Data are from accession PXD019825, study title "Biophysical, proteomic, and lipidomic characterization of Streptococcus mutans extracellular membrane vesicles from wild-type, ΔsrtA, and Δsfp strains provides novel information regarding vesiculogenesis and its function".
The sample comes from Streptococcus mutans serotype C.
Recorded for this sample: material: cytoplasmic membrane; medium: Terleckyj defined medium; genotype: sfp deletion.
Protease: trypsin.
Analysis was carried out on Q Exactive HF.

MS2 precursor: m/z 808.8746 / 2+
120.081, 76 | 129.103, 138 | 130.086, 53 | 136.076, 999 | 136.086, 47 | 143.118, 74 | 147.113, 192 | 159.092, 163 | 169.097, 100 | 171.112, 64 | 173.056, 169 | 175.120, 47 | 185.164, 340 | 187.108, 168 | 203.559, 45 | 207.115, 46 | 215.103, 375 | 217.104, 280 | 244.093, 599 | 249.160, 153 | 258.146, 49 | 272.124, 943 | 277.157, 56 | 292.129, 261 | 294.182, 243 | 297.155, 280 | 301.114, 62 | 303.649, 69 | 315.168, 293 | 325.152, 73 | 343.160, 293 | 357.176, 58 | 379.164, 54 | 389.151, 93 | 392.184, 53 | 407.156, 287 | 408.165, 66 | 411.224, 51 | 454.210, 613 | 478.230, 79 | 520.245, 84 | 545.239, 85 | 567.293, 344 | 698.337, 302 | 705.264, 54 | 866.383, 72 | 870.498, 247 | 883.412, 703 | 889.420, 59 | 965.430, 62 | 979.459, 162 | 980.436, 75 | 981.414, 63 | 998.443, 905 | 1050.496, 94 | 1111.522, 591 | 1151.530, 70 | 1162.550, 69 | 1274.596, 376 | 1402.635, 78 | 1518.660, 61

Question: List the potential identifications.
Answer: VDGAYLDGQMLC(+57.02)FK
Certainty: high

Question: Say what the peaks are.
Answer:
136.076  immonium Y
272.124  b3
998.443  y8
883.412  y7
454.210  y3
244.093  DGA internal
1111.522  y9
1274.596  y10
215.103  b2
567.293  y4
698.337  y5
315.168  a4
343.160  b4
407.156  DGAY internal
292.129  GAY internal
294.182  y2
147.113  y1
173.056  DG internal
187.108  a2
129.103  y1-18
1402.635  y12
120.081  immonium F
980.436  y8-18
325.152  b4-18
866.383  y7-17
981.414  y8-17
301.114  DGQ internal
277.157  y2-17
130.086  y1-17
392.184  YLD internal

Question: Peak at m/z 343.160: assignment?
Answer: It is b4 at m/z 343.160: the first 4 residues (VDGA), charge 1+.